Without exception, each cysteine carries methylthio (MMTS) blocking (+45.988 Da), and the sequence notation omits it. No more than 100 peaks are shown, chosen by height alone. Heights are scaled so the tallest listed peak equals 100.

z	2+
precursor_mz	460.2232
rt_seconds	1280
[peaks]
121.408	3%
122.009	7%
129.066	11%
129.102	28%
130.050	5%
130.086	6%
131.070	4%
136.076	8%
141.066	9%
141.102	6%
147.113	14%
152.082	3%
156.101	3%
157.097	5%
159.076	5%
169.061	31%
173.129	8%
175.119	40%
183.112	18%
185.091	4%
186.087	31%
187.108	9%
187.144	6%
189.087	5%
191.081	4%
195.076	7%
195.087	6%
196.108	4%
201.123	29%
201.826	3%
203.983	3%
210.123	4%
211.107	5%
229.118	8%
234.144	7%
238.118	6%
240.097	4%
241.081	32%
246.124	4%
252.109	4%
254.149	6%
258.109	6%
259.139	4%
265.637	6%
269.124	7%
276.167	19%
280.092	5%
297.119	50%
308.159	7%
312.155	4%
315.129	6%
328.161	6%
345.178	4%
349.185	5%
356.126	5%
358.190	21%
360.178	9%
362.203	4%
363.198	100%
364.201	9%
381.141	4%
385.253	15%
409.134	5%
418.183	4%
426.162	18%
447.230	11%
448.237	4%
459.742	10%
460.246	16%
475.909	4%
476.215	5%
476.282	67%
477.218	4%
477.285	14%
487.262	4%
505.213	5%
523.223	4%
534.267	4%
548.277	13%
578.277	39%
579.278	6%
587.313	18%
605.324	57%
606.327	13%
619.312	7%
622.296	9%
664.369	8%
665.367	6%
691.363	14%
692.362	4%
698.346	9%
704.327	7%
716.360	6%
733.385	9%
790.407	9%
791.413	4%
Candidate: EGQELSTR
Assignment confidence: 0.90
Modified residues: none
Error: -9.6 ppm
Intensity explained: 54%
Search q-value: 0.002
Identified fragments: 159.076 a2; 169.061 b2-H2O; 173.129 int. LS-CO; 175.119 y1; 183.112 int. LS-H2O; 186.087 int. GQ; 189.087 int. ST; 201.123 int. LS; 240.097 int. QE-H2O; 258.109 int. QE; 259.139 y2-NH3; 276.167 y2; 297.119 b3-H2O; 315.129 b3; 358.190 y6-H2O++; 363.198 y3; 364.201 y3 iso1; 426.162 b4-H2O; 476.282 y4; 477.285 y4 iso1; 587.313 y5-H2O; 605.324 y5; 606.327 y5 iso1; 716.360 y6-NH3; 733.385 y6; 790.407 y7; 791.413 y7 iso1

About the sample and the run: The sample was taken from Marchantia polymorpha. Cleaved with trypsin. How were the spectra acquired? On Orbitrap Exploris 480, using HCD.